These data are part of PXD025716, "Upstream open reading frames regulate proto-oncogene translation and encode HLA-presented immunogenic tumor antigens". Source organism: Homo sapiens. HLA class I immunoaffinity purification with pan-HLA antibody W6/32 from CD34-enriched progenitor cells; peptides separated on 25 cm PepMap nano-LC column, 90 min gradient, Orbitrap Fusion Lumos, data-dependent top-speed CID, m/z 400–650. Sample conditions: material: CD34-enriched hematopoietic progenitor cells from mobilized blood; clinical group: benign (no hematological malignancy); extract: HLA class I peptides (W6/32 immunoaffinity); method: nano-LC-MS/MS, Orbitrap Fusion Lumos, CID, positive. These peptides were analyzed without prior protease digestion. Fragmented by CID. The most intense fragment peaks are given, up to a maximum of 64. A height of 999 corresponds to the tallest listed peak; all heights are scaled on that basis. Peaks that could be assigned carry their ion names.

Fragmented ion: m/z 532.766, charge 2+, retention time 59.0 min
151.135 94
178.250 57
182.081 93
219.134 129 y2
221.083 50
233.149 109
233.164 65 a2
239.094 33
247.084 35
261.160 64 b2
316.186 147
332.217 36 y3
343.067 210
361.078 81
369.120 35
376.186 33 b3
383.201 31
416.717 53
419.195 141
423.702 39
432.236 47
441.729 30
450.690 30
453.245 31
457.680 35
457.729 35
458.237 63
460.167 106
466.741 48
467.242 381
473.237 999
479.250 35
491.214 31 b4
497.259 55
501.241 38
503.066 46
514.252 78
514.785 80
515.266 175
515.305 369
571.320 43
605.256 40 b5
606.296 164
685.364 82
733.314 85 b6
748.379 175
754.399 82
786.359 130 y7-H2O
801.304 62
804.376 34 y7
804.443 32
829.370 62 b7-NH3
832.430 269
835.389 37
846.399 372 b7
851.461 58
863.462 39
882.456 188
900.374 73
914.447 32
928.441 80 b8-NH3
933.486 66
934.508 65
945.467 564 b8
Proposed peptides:
* FLDDNQIVT, secure, 99%
Mods: none
Molecular formula: C47H73N11O17
Cleavages seen: 7 of 8
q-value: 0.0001
Protein: Guanine nucleotide-binding protein G(I)/G(S)/G(T) subunit beta-1 (GNB1, P62873)
Protein positions: 151-159
Protein's organism: Homo sapiens